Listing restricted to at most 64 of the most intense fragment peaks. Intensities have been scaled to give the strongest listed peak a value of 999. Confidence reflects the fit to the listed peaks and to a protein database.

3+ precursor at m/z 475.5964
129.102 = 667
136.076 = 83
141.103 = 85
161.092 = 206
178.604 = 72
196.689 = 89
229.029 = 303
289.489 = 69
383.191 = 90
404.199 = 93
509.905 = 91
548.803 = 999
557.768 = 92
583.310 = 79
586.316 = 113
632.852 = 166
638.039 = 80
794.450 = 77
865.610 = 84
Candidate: KSSPSVKPAVDPAAA 60% / none of these 40%
Annotation: 548.803 = b11++ | 161.092 = y2 | 632.852 = b13++ | 586.316 = b6 | 383.191 = b4-NH3 | 794.450 = b8-NH3

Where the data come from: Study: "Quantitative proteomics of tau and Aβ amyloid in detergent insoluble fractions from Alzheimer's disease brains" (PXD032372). Organism(s): Homo sapiens. Experimental condition: material: frontal cortex; clinical group: Alzheimer's disease. The protein sample was treated with Lys-N for digestion. The instrument in this experiment was Orbitrap Eclipse; ions were fragmented by HCD.